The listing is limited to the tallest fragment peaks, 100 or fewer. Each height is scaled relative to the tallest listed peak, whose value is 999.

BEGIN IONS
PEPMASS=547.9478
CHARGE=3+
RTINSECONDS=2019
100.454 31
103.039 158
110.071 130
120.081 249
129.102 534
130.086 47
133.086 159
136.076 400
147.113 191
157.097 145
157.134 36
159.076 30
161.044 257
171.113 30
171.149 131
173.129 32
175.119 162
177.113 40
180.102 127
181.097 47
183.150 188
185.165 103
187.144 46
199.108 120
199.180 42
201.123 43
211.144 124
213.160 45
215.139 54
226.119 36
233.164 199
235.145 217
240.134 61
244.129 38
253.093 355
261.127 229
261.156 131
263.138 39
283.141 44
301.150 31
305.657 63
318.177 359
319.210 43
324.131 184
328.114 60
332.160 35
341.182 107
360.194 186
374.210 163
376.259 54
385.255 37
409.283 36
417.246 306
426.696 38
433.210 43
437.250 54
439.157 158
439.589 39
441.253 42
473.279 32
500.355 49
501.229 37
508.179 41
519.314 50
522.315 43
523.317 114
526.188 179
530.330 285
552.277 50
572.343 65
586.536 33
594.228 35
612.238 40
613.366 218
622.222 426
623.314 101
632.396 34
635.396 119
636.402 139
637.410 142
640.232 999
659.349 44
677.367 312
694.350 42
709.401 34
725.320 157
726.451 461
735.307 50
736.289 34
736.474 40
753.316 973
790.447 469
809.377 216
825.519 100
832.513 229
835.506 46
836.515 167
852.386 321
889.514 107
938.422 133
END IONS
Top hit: DHADSNIVIM[+15.9949]LVGNK (99%)
Modified residues: oxidation on M10
Elemental formula: C69H116N20O24S
Calculated monoisotopic mass: 1640.8192 Da
Precursor error: +1.4 ppm
Cleavages seen: 13 of 14
Neutral mass: 1640.822 Da
Order not shown by the fragments: D1-H2
Annotation:
y1 147.11
y2 261.16
y3 318.18
y4 417.25
y5 530.33
y6 677.37
y7 790.45
y8 889.51
b2 253.09
b3 324.13
b4 439.16
b5 526.19
b6 640.23
b7 753.32
b8 852.39
b8²⁺ 426.70
y1-H2O 129.10
y1-NH3 130.09
y2-NH3 244.13
y3-NH3 301.15
y6-CH4SO 613.37
y7-CH4SO 726.45
y8-CH4SO 825.52
b5-H2O 508.18
b6-H2O 622.22
b7-H2O 735.31
b7-NH3 736.29
a6 612.24
a7 725.32
internal-VG 157.10
internal-IV-CO 185.17
internal-IV 213.16
internal-IM[+15.9949] 261.13
internal-VIM[+15.9949] 360.19
internal-IM[+15.9949]L 374.21
internal-IVIM[+15.9949] 473.28
immonium H 110.07

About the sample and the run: Sample from Mus musculus. A biotinylated, photoreactive chemoproteomics probe mimicking the osteogenic oxysterol 20(S)-hydroxycholesterol was used to map its protein interactors in membranes of living mouse fibroblasts. Probe pulldowns with competition by 20(S)-hydroxycholesterol and related sterols were quantified by TMT multiplexing or label-free analysis. Conditions of this sample: strain: NIH3T3; material: cell lysate; extract: biotinylated 20(S)-hydroxycholesterol probe pulldown. Digestion of the proteins employed trypsin. Precursor fragmentation: HCD.